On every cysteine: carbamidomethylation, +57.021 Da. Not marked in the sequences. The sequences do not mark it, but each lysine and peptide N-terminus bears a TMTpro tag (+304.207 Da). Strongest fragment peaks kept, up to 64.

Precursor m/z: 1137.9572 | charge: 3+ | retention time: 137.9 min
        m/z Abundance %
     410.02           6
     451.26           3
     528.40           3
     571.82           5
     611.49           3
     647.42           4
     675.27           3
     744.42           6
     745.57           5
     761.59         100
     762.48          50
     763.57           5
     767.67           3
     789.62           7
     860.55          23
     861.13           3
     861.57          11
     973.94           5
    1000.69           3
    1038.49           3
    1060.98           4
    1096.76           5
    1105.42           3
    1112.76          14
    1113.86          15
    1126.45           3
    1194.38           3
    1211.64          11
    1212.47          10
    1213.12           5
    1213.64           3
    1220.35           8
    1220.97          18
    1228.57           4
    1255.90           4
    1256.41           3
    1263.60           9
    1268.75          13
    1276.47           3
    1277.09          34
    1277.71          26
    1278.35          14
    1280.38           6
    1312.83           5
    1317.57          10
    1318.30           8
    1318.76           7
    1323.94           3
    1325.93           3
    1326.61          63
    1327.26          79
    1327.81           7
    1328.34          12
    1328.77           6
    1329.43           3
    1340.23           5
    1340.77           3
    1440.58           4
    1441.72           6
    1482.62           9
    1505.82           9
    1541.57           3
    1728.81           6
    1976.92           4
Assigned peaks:
ion	m/z
y1	451.26
y4	761.59
y5	860.55
y9	1255.90
y19 2+	1263.60
b4	789.62
b7	1112.76
b18 2+	1220.35
b19 2+	1277.09
b20 2+	1326.61
b2-H2O	528.40
b20-H2O 2+	1317.57
y4 M+1	762.48
ID: QLENPLIVQLCDQWDNPALVPNVK
Probability: 0.99
Formula: C141[13C]14H249N35[15N]4O44S
Theoretical neutral mass: 3410.8517 Da
Intensity explained: 45%
Bonds covered: 8 of 23
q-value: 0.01
Protein: Structural maintenance of chromosomes flexible hinge domain-containing protein 1 (Smchd1, Q6P5D8)
Protein positions: 1277-1300
Residues whose order the peaks leave open: Q1-N4, V8-D15, N16-A18, P21-V23

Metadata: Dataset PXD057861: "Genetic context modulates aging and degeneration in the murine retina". Biological source: Mus musculus. The peptides come from proteins digested with trypsin. Mass spectrometer: Orbitrap Eclipse. Fragmentation method: CID. The fragment scans are low resolution (about ±0.5 m/z).